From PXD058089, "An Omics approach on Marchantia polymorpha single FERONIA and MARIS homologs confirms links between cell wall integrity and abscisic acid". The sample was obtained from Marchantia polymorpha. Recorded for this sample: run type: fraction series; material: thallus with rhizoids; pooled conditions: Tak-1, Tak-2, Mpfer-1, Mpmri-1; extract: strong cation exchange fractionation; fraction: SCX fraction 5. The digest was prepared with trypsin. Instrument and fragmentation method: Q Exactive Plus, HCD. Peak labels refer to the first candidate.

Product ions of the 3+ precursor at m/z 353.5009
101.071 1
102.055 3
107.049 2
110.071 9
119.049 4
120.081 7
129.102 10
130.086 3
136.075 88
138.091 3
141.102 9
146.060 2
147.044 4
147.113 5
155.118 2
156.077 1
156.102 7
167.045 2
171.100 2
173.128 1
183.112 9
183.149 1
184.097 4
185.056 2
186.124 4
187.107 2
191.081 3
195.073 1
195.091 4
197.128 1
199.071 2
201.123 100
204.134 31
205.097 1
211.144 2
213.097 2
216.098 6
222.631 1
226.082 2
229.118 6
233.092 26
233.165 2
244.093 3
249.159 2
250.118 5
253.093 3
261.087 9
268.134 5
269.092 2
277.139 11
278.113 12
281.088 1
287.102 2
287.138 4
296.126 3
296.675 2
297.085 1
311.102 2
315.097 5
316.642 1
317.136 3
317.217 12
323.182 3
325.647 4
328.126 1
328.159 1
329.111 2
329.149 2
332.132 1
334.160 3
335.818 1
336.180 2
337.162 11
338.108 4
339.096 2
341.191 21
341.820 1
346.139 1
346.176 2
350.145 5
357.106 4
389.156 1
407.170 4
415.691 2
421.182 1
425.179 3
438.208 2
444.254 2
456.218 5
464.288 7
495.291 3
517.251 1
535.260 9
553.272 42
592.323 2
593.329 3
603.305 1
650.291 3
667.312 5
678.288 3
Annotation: 201.123 a2; 136.075 immonium Y; 553.272 y5; 204.134 y2; 341.191 y3; 278.113 internal-YN; 277.139 y5^2; 129.102 y1-18; 110.071 immonium H; 535.260 y5-18; 229.118 b2; 350.145 internal-PDH; 667.312 y6; 250.118 internal-YN-28; 147.113 y1; 268.134 y5-18^2; 456.218 y4; 325.647 y6-17^2; 407.170 internal-PDHG; 186.124 y2-18; 334.160 y6^2; 323.182 y3-18; 130.086 y1-17; 650.291 y6-17; 253.093 internal-DH; 415.691 y7^2; 187.107 y2-17; 171.100 y3^2; 438.208 y4-18
Likeliest peptide: DLYNPDHGK - confident, 99%
Mods: none | Molecular formula: C46H67N13O16 | Calculated monoisotopic mass: 1057.4829 Da | Mass error: -1.9 ppm | Bond coverage: 7 of 8 | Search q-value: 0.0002 | Protein match: sulfate adenylyltransferase (AXG93_2767s1070, A0A176VUX1) | Location: 400-408 | Species: Marchantia polymorpha | Precursor neutral mass: 1057.481 Da | Residues the ladder does not order: D1-L2